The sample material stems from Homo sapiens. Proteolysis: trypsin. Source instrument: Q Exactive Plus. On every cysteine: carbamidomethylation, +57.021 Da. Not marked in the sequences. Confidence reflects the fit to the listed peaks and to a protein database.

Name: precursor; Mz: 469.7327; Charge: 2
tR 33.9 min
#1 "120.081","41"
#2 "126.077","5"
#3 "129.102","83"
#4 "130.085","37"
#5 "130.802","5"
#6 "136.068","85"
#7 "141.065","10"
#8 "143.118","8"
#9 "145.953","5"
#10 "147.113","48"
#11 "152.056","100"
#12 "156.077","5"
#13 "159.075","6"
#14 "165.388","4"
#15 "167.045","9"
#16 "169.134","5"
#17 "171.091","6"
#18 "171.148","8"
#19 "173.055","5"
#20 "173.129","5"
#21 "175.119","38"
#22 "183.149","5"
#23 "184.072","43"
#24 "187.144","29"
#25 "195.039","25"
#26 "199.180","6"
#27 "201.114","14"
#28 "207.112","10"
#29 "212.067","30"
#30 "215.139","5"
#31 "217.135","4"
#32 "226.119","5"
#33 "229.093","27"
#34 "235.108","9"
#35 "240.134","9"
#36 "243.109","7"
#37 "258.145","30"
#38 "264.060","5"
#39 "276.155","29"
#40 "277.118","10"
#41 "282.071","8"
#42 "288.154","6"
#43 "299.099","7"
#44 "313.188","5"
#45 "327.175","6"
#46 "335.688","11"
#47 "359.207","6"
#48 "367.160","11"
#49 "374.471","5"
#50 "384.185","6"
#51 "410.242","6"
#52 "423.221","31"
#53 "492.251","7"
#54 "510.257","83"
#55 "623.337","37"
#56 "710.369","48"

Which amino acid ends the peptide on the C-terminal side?
Residue: lysine (K).

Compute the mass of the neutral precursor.
937.451 Da. Working: subtract the proton mass 1.00728 from the m/z, then multiply by 2.

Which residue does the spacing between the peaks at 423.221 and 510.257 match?
Taking the difference yields 87.036, in agreement with serine (S), residue mass 87.032.

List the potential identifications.
NNSLSFEK, probability 99%

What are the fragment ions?
510.26 is y4, 129.10 is y1-H2O, 710.37 is y6, 147.11 is y1, 120.08 is imm F, 623.34 is y5, 130.09 is y1-NH3, 423.22 is y3, 212.07 is b2-NH3, 258.15 is y2-H2O, 276.16 is y2, 229.09 is b2, 277.12 is int FE, 207.11 is int SF-CO, 235.11 is int SF, 492.25 is y4-H2O, 299.10 is b3-NH3, 288.15 is int SLS

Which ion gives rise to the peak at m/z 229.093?
m/z 229.093 represents b2, namely the first 2 residues (NN), charge 1+.

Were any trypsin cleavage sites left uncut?
It has none.

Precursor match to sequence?
Computed m/z 469.7325, giving +0.4 ppm error.

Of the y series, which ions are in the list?
y1, y2, y3, y4, y5 and y6.